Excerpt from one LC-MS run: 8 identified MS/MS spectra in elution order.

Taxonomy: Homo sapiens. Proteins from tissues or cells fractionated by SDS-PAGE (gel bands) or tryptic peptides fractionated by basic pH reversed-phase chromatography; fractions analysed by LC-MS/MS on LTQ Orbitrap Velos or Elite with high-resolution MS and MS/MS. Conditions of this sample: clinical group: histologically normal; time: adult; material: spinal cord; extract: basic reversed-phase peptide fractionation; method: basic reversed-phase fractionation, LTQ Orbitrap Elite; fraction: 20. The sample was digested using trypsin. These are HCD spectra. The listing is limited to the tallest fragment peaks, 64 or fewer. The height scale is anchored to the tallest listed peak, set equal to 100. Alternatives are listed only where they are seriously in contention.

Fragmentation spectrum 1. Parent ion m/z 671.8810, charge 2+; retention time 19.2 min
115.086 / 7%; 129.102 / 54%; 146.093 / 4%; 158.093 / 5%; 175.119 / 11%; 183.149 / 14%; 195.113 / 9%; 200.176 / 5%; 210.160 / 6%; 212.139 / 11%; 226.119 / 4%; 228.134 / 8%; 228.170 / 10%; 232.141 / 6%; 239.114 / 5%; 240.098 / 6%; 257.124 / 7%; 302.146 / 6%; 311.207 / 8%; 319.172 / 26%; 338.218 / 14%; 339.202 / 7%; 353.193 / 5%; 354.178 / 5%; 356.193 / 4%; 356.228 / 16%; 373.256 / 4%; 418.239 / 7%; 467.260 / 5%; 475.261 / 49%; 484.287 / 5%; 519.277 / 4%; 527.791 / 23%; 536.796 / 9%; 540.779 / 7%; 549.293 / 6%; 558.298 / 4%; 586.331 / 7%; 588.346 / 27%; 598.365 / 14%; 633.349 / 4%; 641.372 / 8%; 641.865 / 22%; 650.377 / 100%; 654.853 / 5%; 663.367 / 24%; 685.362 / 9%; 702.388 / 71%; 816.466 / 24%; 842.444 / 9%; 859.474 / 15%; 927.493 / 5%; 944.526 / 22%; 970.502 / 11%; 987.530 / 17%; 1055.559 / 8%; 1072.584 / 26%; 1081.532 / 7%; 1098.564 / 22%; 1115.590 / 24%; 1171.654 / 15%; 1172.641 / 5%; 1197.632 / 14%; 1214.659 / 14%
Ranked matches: {"KVQQR[+0.9840]NLGVSGR": 0.95}
Elemental formula: C55H99N21O18
From protein: Cytoplasmic dynein 1 heavy chain 1 (DYNC1H1, Q14204)
Precursor neutral mass: 1341.747 Da
Ion assignments:
y1-NH3: 158.09
y1: 175.12
a2: 200.18
b2-H2O: 210.16
int(VQ): 228.13
b2: 228.17
y2: 232.14
int(QQ): 257.12
y3-NH3: 302.15
y3: 319.17
b3-H2O: 338.22
b3-NH3: 339.20
int(VQQ): 356.19
b3: 356.23
y4: 418.24
b4-NH3: 467.26
y5: 475.26
b4: 484.29
y10-H2O++: 549.29
y10++: 558.30
y6: 588.35
b5: 641.37
prec-NH3++: 663.37
y7-NH3: 685.36
y7: 702.39
y8-NH3: 842.44
y8: 859.47
y9-NH3: 970.50
y9: 987.53
y10-NH3: 1098.56
y10: 1115.59
y11-NH3: 1197.63
y11: 1214.66

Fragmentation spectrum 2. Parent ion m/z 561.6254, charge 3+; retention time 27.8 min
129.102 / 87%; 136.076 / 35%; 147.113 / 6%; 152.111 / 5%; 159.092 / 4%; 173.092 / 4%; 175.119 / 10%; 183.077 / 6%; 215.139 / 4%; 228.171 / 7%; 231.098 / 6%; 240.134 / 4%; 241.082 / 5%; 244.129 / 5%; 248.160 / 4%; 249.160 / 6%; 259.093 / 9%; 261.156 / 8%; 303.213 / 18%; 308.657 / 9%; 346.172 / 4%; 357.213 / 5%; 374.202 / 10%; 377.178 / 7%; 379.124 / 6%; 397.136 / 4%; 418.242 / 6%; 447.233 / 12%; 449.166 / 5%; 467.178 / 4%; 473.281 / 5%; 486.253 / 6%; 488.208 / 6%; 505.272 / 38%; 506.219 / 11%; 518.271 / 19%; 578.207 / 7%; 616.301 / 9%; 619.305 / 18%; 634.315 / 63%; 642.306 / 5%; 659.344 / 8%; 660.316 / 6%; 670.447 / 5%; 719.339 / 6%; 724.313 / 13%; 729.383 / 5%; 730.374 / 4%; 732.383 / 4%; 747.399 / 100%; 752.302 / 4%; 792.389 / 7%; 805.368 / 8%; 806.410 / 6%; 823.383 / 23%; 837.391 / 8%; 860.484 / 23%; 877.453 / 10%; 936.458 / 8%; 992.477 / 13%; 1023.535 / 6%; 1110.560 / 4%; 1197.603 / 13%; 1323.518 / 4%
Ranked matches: {"VKEESSYILESN[+0.9840]RK": 0.99}
Elemental formula: C72H119N19O27
From protein: Protein RUFY3 (RUFY3, Q7L099)
Precursor neutral mass: 1681.854 Da
Ion assignments:
y1-H2O: 129.10
imm. Y: 136.08
y1: 147.11
y2++: 152.11
b2: 228.17
int(EE-CO): 231.10
int(EE-H2O): 241.08
int(EE): 259.09
y2: 303.21
y5-H2O++: 308.66
b3: 357.21
y6++: 374.20
y3: 418.24
int(ESSY): 467.18
b4: 486.25
int(ESN[+0.9840]R): 488.21
y4: 505.27
y5-H2O: 616.30
y5: 634.32
b6-H2O: 642.31
b6: 660.32
y12-H2O++: 719.34
y6-H2O: 729.38
y6-NH3: 730.37
y6: 747.40
y13++: 792.39
b7-H2O: 805.37
b7: 823.38
y7: 860.48
b8: 936.46
y8: 1023.54
y10: 1197.60

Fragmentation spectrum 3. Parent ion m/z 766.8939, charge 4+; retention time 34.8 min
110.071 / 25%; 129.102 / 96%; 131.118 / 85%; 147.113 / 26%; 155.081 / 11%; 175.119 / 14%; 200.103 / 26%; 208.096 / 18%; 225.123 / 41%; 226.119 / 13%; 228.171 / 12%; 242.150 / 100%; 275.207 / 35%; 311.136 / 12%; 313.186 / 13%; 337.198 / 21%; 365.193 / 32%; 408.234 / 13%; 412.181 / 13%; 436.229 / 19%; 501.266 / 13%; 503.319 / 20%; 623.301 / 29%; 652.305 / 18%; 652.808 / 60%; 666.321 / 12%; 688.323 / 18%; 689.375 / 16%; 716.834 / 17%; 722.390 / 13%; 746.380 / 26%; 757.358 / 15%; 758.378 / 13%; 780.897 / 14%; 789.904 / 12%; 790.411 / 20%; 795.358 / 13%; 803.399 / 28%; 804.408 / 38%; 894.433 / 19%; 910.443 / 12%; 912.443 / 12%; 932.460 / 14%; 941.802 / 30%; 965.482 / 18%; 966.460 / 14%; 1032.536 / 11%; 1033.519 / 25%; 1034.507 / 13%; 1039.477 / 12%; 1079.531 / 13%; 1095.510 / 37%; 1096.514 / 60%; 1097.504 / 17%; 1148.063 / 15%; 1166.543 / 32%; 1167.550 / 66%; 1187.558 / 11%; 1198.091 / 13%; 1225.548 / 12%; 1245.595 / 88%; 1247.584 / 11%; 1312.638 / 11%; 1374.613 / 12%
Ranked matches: {"LQAQETVHEVALKDKEPDTQDADEVKK": 0.99}
Elemental formula: C130H214N36O49
From protein: Kinesin heavy chain isoform 5A (KIF5A, Q12840)
Precursor neutral mass: 3063.546 Da
Ion assignments:
imm. H: 110.07
y1-H2O: 129.10
y1: 147.11
b2-NH3: 225.12
b2: 242.15
y2: 275.21
b3: 313.19
int(KDKE): 501.27
y4: 503.32
y11++: 623.30
y6: 689.38
y7: 804.41
y8: 932.46
y25+++: 941.80
y17++: 965.48
y9: 1033.52
y19++: 1079.53
y20++: 1148.06
y11: 1245.60
y23++: 1312.64
y12: 1374.61

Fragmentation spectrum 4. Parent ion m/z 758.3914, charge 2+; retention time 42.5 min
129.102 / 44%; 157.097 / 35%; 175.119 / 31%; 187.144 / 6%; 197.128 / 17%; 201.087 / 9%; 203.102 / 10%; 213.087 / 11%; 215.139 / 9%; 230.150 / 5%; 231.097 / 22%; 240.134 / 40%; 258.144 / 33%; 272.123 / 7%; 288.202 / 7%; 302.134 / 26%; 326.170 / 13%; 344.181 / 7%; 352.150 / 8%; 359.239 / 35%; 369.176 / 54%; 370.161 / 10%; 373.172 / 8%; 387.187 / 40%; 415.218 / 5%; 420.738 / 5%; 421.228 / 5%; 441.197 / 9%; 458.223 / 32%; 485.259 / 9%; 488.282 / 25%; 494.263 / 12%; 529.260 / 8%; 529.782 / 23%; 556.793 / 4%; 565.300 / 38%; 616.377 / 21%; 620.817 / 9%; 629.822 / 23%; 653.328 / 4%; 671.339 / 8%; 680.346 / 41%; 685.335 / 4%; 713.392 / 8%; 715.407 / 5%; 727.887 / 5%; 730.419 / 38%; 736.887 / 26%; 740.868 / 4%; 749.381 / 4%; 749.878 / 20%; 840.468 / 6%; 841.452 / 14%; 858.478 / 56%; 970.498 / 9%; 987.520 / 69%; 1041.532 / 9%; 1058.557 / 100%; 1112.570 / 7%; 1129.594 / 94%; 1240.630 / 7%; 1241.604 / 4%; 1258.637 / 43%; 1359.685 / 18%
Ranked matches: {"[+43.0058]-LTEAAEQNKEAIR": 0.99}
Elemental formula: C62H106N20O24
From protein: Neurofilament medium polypeptide (NEFM, P07197)
Precursor neutral mass: 1514.768 Da
Ion assignments:
a1: 129.10
b1: 157.10
y1: 175.12
int(EA): 201.09
int(TE-CO): 203.10
int(TE-H2O): 213.09
a2: 230.15
int(TE): 231.10
b2-H2O: 240.13
b2: 258.14
int(EAA): 272.12
y2: 288.20
int(TEA): 302.13
y3: 359.24
b3-H2O: 369.18
int(TEAA): 373.17
b3: 387.19
y7-H2O++: 420.74
y7-NH3++: 421.23
b4: 458.22
y8-H2O++: 485.26
y4: 488.28
y8++: 494.26
b5: 529.26
y9++: 529.78
y10-NH3++: 556.79
y10++: 565.30
y5: 616.38
y11-H2O++: 620.82
y11++: 629.82
b12++: 671.34
y12++: 680.35
y6-NH3: 713.39
y6: 730.42
prec-H2O++: 749.38
prec-NH3++: 749.88
y7-H2O: 840.47
y7-NH3: 841.45
y7: 858.48
y8-NH3: 970.50
y8: 987.52
y9-NH3: 1041.53
y9: 1058.56
y10-NH3: 1112.57
y10: 1129.59
y11-H2O: 1240.63
y11-NH3: 1241.60
y11: 1258.64
y12: 1359.69

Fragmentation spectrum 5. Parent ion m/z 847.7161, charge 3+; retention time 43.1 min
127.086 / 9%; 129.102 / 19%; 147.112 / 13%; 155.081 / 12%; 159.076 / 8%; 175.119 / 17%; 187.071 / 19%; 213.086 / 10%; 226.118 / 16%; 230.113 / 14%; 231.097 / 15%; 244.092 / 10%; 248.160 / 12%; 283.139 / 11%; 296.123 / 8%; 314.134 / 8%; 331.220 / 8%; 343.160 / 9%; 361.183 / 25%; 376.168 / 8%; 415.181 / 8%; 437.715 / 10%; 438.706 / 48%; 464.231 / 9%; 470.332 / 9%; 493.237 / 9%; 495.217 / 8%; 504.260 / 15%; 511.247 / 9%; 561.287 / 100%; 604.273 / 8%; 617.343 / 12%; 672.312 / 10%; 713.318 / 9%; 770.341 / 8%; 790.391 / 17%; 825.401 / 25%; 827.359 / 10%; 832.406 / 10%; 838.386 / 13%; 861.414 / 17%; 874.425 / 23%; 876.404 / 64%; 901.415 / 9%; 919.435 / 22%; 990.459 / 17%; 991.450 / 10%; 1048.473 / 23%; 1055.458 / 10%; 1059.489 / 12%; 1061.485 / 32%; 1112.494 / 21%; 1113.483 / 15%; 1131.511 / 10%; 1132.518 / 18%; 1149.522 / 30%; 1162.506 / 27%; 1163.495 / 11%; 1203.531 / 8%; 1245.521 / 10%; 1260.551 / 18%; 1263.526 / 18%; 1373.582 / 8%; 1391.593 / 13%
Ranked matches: {"KPFMLDEEGDTQTEETQPSETK with an M+1 precursor": 0.90}
Elemental formula: C106H166N26O44S
From protein: Eukaryotic translation initiation factor 2 subunit 2 (EIF2S2, P20042)
Precursor neutral mass: 2540.126 Da (M+1 peak)
Ion assignments:
y1-H2O: 129.10
y1: 147.11
y2: 248.16
int(PSE-H2O): 296.12
int(PSE): 314.13
int(PFM): 376.17
int(PSET): 415.18
y4: 464.23
b4: 504.26
y5: 561.29
int(PFMLD): 604.27
b5: 617.34
y6-NH3: 672.31
y7: 790.39
b7: 861.41
y8-H2O: 901.42
y8: 919.44
b8: 990.46
y9: 1048.47
y10-H2O: 1131.51
y10-H2O isotope: 1132.52
y10: 1149.52
b10: 1162.51
b11-H2O: 1245.52
y11-NH3: 1260.55
b12-H2O: 1373.58
b12: 1391.59

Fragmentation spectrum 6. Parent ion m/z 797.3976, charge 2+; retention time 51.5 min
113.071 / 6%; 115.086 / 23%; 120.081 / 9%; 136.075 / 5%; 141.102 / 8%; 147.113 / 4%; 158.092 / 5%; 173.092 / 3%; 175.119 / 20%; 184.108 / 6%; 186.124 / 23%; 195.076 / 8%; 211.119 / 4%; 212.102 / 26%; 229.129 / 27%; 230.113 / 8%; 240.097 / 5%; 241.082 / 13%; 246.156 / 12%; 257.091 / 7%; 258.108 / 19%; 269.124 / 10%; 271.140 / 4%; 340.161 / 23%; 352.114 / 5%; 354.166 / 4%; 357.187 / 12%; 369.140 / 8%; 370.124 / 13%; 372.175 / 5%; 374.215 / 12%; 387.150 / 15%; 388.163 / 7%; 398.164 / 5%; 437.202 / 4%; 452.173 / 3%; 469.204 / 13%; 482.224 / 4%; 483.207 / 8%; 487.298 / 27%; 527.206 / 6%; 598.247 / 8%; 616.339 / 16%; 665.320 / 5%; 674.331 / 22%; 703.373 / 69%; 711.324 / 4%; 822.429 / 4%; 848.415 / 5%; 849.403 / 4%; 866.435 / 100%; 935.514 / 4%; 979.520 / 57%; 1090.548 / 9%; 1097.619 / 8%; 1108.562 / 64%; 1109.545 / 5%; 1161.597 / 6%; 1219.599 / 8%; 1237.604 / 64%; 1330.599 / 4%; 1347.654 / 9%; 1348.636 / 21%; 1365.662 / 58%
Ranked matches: {"AR[+0.9840]QEELYSELQAR": 0.99}
Elemental formula: C67H108N20O25
From protein: Plectin (PLEC, Q15149)
Precursor neutral mass: 1592.781 Da
Ion assignments:
imm. Y: 136.08
y1-NH3: 158.09
y1: 175.12
b2-H2O: 211.12
b2-NH3: 212.10
b2: 229.13
int(QE-CO): 230.11
int(QE-H2O): 240.10
y2: 246.16
int(QE): 258.11
b3-NH3: 340.16
int(EEL-H2O): 354.17
b3: 357.19
int(QEE-H2O): 369.14
int(EEL): 372.18
y3: 374.22
int(QEE): 387.15
b4-NH3: 469.20
y4: 487.30
b5-NH3: 598.25
y5: 616.34
y11-H2O++: 674.33
y6: 703.37
b6-NH3: 711.32
y7-NH3: 849.40
y7: 866.44
y8: 979.52
y9-H2O: 1090.55
y9: 1108.56
y10-H2O: 1219.60
y10: 1237.60
y11-H2O: 1347.65
b11: 1348.64
y11: 1365.66

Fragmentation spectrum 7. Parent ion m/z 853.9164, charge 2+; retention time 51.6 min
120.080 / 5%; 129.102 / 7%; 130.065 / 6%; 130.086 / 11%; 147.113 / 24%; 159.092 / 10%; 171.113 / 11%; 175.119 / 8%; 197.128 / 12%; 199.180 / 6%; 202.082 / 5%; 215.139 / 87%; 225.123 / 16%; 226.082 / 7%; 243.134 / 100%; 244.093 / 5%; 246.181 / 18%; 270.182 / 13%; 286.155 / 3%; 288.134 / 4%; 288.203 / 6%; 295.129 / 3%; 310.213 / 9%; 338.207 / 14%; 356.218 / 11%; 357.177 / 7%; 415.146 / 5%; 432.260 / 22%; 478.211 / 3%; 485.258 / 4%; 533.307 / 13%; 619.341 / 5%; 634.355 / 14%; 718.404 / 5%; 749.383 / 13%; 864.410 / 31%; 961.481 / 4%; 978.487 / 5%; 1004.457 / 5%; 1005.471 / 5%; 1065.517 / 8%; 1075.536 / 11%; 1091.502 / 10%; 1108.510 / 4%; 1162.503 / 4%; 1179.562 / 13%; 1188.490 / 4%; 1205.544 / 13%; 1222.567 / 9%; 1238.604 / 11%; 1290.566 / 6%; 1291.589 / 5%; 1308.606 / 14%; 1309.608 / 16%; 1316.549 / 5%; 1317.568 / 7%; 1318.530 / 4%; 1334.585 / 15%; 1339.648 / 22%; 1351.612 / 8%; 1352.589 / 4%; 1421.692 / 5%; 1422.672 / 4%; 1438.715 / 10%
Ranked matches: {"ELIENSR[+0.9840]DDTTWVK": 0.99}
Elemental formula: C73H115N19O28
From protein: Microtubule-actin cross-linking factor 1, isoforms 6/7 (MACF1, O94854)
Precursor neutral mass: 1705.818 Da
Ion assignments:
y1-H2O: 129.10
y1-NH3: 130.09
y1: 147.11
imm. W: 159.09
int(NS): 202.08
a2: 215.14
b2-H2O: 225.12
int(EN-H2O): 226.08
b2: 243.13
int(EN): 244.09
y2: 246.18
int(WV): 286.16
int(TW): 288.13
b3-H2O: 338.21
b3: 356.22
int(IEN): 357.18
y3: 432.26
b4: 485.26
y4: 533.31
y5: 634.36
y6: 749.38
y7: 864.41
y9-NH3: 1091.50
y10-NH3: 1205.54
y10: 1222.57
y11-NH3: 1334.59
y11: 1351.61

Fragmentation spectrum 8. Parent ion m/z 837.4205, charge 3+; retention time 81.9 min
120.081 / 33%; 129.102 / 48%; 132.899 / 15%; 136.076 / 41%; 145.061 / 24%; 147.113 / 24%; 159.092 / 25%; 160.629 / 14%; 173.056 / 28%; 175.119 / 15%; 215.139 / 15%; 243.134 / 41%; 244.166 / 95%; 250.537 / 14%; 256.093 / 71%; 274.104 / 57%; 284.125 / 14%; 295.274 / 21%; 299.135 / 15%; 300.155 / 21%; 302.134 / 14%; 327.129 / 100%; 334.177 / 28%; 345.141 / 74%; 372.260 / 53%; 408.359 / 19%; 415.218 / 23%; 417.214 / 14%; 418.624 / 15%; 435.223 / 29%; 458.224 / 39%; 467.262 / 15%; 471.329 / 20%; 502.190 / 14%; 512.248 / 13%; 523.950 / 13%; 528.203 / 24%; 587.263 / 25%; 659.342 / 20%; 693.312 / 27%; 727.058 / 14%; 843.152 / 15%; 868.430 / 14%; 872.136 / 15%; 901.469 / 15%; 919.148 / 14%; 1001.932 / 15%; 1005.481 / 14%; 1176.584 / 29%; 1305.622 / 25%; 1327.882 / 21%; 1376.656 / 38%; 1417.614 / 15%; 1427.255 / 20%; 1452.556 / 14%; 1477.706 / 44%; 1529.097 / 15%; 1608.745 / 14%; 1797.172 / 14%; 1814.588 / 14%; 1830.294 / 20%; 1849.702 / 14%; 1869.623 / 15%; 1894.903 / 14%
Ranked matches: {"[+43.0058]-ETAIELGYLTAEQFDEWVKPK": 0.99}
Elemental formula: C115H172N26O37
From protein: Fumarate hydratase, mitochondrial (FH, P07954)
Precursor neutral mass: 2509.240 Da
Ion assignments:
imm. F: 120.08
y1-H2O: 129.10
imm. Y: 136.08
a1: 145.06
y1: 147.11
imm. W: 159.09
b1: 173.06
int(LT): 215.14
int(IE): 243.13
y2: 244.17
b2-H2O: 256.09
b2: 274.10
int(TAE-H2O): 284.13
int(ELG): 300.16
int(TAE): 302.13
b3-H2O: 327.13
int(LGY): 334.18
b3: 345.14
y3: 372.26
int(TAIE): 415.22
int(GYLT): 435.22
b4: 458.22
y4: 471.33
b5: 587.26
y14-H2O++: 868.43
y7: 901.47
y9: 1176.58
y12: 1477.71